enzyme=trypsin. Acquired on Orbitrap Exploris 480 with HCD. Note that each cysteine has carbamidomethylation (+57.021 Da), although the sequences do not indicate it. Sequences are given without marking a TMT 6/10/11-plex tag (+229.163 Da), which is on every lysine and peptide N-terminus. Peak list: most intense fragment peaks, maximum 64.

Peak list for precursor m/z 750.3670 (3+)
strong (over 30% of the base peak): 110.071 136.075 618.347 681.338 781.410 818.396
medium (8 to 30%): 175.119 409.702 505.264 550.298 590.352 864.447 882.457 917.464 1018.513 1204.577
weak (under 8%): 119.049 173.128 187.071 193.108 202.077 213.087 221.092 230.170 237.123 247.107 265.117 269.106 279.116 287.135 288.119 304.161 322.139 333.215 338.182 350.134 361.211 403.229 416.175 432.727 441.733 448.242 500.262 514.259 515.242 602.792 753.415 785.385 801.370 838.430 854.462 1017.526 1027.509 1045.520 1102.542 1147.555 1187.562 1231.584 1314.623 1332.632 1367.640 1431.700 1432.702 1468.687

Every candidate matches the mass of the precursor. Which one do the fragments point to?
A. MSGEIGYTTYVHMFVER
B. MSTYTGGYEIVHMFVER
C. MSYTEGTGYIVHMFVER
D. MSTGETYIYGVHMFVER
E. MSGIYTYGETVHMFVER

E, sequence MSGIYTYGETVHMFVER. Matched b and y ions: 13 for A, 12 for B, 12 for C, 12 for D and 25 for E.

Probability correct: 0.99
Labelled peaks: 110.071 (imm. H), 136.075 (imm. Y), 175.119 (y1), 187.071 (internal-GE), 221.092 (internal-YG), 230.170 (intact tag), 237.123 (internal-YT-CO), 247.107 (internal-YT-H2O), 265.117 (internal-YT), 269.106 (internal-HM), 279.116 (internal-MF), 287.135 (y2-NH3), 288.119 (internal-GET), 304.161 (y2), 322.139 (internal-TYG), 333.215 (a1), 338.182 (internal-TVH), 350.134 (internal-YGE), 361.211 (b1), 403.229 (y3), 409.702 (y6^2), 416.175 (internal-HMF), 448.242 (b2), 505.264 (b3), 515.242 (internal-VHMF), 550.298 (y4), 590.352 (a4), 602.792 (y10^2), 618.347 (b4), 681.338 (y5), 753.415 (a5), 781.410 (b5), 801.370 (y6-NH3), 818.396 (y6), 854.462 (a6), 864.447 (b6-H2O), 882.457 (b6), 917.464 (y7), 1017.526 (a7), 1018.513 (y8), 1027.509 (b7-H2O), 1045.520 (b7), 1102.542 (b8), 1147.555 (y9), 1204.577 (y10), 1231.584 (b9), 1314.623 (b10-H2O), 1332.632 (b10), 1367.640 (y11), 1431.700 (b11), 1432.702 (b11+i), 1468.687 (y12)